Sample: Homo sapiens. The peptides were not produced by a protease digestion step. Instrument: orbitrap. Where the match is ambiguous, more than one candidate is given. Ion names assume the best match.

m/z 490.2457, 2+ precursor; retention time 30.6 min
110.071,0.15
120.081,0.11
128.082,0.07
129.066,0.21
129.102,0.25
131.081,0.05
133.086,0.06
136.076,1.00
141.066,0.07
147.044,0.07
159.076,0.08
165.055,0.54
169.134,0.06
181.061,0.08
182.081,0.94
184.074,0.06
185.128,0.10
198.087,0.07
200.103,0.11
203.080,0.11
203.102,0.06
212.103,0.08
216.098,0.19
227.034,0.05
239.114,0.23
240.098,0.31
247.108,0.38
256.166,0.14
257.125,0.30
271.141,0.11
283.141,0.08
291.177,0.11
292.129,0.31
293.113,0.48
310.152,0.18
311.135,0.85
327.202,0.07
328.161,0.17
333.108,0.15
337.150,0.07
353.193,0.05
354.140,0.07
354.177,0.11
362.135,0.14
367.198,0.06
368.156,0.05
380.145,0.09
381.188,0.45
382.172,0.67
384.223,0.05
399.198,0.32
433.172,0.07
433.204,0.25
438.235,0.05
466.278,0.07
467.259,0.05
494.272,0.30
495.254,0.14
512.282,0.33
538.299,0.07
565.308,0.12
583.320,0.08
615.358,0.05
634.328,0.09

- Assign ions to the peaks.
  182.081 y_1
257.125 b_2
328.161 b_3
399.198 b_4
512.282 b_5
583.320 b_6
292.129 y_2-H2O
293.113 y_2-NH3
380.145 y_3-NH3
239.114 b_2-H2O
240.098 b_2-NH3
310.152 b_3-H2O
311.135 b_3-NH3
381.188 b_4-H2O
382.172 b_4-NH3
494.272 b_5-H2O
495.254 b_5-NH3
565.308 b_6-H2O
131.081 int AS-CO
141.066 int AS-H2O
159.076 int AS
185.128 int AL
198.087 int SQ-H2O
200.103 int QA
216.098 int SQ
256.166 int AAL
271.141 int QAA
327.202 int AALA
384.223 int QAAL
136.076 Imm-Y

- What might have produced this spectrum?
  QQAALASQY - confident

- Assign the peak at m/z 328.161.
  Ion b_3 is the peak at m/z 328.161: the first 3 residues (QQA), charge 1+.

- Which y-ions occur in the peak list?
  y1.

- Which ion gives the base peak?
  The ion at m/z 136.076 is Imm-Y, corresponding to the immonium ion of tyrosine.